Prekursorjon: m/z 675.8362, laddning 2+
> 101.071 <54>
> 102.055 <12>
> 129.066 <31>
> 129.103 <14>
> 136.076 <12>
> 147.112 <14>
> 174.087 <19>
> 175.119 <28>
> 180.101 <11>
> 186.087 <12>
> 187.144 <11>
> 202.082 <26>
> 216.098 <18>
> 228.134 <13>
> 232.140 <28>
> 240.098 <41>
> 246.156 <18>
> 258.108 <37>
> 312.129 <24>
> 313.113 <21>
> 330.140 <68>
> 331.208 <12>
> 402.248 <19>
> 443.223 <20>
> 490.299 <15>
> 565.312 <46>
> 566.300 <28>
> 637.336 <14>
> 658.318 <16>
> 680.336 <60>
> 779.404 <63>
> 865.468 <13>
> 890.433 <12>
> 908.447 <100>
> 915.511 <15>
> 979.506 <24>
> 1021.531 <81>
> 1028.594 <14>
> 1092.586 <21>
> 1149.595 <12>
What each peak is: 175.119 (y1); 232.140 (y2); 331.208 (y3); 402.248 (y4); 565.312 (y5); 680.336 (y6); 779.404 (y7); 908.447 (y8); 1021.531 (y9); 1149.595 (y10); 202.082 (b2); 330.140 (b3); 443.223 (b4); 890.433 (y8-H2O); 312.129 (b3-H2O); 313.113 (b3-NH3); 174.087 (a2); 216.098 (int. SQ); 228.134 (int. AVG); 101.071 (immonium Q); 102.055 (immonium E); 136.076 (immonium Y)
Candidate: NSQLEVDYAVGR [0.99]
Elemental formula: C57H91N17O21; Monoisotopic mass: 1349.6575 Da; Intensity explained: 68%; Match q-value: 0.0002; From protein: PCI domain-containing protein (PSYICH_LOCUS15174, A0A9P0D6L5); Protein's organism: Psylliodes chrysocephalus; Neutral mass: 1349.658 Da; Order not shown by the fragments: N1-S2

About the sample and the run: The sample was prepared from Psylliodes chrysocephalus. Whole bodies of four females pooled, urea/thiourea extraction, chloroform/methanol precipitation, trypsin digestion in RapiGest, C18 StageTip cleanup; nano-LC reversed phase on Q Exactive HF, data-dependent top-10 HCD, label-free quantification in MaxQuant. Sample details: material: whole body, adult females (pool of 4). Enzyme used for proteolysis: trypsin. The peptide ions were fragmented by HCD.